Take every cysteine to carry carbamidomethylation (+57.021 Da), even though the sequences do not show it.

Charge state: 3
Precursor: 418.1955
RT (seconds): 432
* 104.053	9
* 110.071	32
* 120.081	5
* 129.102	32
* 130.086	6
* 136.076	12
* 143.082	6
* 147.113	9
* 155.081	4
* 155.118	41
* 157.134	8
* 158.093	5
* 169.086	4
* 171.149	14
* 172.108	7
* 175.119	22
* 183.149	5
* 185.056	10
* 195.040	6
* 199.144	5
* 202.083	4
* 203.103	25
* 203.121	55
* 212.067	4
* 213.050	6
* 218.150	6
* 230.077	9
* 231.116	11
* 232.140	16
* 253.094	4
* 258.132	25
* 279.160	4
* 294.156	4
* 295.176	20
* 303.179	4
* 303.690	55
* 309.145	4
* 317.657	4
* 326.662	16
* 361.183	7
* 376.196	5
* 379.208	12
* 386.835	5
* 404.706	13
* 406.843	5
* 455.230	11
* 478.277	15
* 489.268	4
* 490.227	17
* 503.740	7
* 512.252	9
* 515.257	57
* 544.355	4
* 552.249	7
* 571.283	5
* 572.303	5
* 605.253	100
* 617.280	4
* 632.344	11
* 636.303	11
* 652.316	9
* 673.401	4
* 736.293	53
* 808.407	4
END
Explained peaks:
- 175.119: y1
- 232.140: y2
- 361.183: y3
- 515.257: y5
- 258.132: y5^2
- 652.316: y6
- 326.662: y6^2
- 376.196: y7^2
- 808.407: y8
- 404.706: y8^2
- 455.230: y9^2
- 512.252: y10^2
- 230.077: b2
- 158.093: y1-17
- 317.657: y6-18^2
- 503.740: y10-17^2
- 212.067: b2-18
- 213.050: b2-17
- 202.083: a2
- 294.156: GVH internal
- 110.071: Imm-H
Peptide: DNNTGVHPGEGR
Conf.: almost certain, 99%
Mods: none | Chemical formula: C49H77N19O20 | Error: +4.3 ppm | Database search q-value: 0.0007 | Residues whose order the peaks leave open: D1-N2, P8-G9

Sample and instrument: Enzyme: trypsin. Recorded with HCD fragmentation (instrument: Orbitrap Exploris 480).